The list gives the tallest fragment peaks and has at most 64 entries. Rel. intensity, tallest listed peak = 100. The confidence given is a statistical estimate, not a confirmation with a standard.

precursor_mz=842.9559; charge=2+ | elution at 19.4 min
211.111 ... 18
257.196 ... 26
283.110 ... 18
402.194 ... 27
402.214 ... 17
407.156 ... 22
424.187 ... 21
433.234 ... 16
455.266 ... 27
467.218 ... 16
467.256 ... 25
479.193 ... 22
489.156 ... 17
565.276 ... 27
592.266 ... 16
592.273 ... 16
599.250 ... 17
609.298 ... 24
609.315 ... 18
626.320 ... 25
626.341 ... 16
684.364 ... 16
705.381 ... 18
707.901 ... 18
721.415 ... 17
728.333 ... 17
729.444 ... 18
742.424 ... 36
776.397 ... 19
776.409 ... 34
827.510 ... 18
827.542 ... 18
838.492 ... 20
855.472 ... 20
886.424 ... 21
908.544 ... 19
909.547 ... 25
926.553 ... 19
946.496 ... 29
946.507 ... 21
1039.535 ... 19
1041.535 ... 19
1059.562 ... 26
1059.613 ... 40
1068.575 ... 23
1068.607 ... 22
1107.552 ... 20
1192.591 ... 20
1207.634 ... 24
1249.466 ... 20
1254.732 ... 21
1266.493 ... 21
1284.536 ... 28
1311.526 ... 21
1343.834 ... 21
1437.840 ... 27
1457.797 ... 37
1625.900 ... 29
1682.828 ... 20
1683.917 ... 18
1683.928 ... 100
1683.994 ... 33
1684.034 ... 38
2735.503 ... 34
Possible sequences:
- INGQNVIGLKDSQIAD 0.90
Source protein: Syntenin-1 (SDCBP, O00560); Residues: 241-256; Protein's organism: Homo sapiens; Measured neutral mass: 1683.897 Da
Fragment matches:
211.111 ... 18 = b2-NH3
257.196 ... 26 = ?
283.110 ... 18 = ?
402.194 ... 27 = ?
402.214 ... 17 = ?
407.156 ... 22 = ?
424.187 ... 21 = ?
433.234 ... 16 = ?
455.266 ... 27 = ?
467.218 ... 16 = ?
467.256 ... 25 = ?
479.193 ... 22 = ?
489.156 ... 17 = ?
565.276 ... 27 = ?
592.266 ... 16 = ?
592.273 ... 16 = ?
599.250 ... 17 = ?
609.298 ... 24 = b6-NH3
609.315 ... 18 = ?
626.320 ... 25 = b6
626.341 ... 16 = ?
684.364 ... 16 = b13 2+
705.381 ... 18 = ?
707.901 ... 18 = ?
721.415 ... 17 = b7-H2O
728.333 ... 17 = ?
729.444 ... 18 = ?
742.424 ... 36 = ?
776.397 ... 19 = y7
776.409 ... 34 = b15 2+
827.510 ... 18 = ?
827.542 ... 18 = ?
838.492 ... 20 = ?
855.472 ... 20 = ?
886.424 ... 21 = ?
908.544 ... 19 = ?
909.547 ... 25 = b9
926.553 ... 19 = ?
946.496 ... 29 = y9
946.507 ... 21 = ?
1039.535 ... 19 = ?
1041.535 ... 19 = y10-H2O
1059.562 ... 26 = y10
1059.613 ... 40 = ?
1068.575 ... 23 = ?
1068.607 ... 22 = ?
1107.552 ... 20 = ?
1192.591 ... 20 = ?
1207.634 ... 24 = ?
1249.466 ... 20 = ?
1254.732 ... 21 = ?
1266.493 ... 21 = ?
1284.536 ... 28 = ?
1311.526 ... 21 = ?
1343.834 ... 21 = ?
1437.840 ... 27 = ?
1457.797 ... 37 = y14
1625.900 ... 29 = ?
1682.828 ... 20 = ?
1683.917 ... 18 = ?
1683.928 ... 100 = ?
1683.994 ... 33 = ?
1684.034 ... 38 = ?
2735.503 ... 34 = ?

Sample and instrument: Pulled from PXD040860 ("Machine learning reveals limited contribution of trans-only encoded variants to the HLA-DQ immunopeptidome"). Species sampled: Homo sapiens. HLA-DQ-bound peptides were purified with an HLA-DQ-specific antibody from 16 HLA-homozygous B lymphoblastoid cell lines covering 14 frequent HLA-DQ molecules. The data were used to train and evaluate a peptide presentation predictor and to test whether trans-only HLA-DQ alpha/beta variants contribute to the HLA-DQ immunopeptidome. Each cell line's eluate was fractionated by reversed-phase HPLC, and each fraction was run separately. Sample conditions: run type: fraction series; strain: IHW09063; material: HLA-homozygous B lymphoblastoid cells; medium: RPMI with 15% fetal bovine serum and sodium pyruvate; extract: HLA-DQ-bound peptides (SPVL3 antibody affinity eluate); fraction: RP-HPLC fraction 20. The samples were not digested with a protease. Instrument of acquisition: TripleTOF 5600.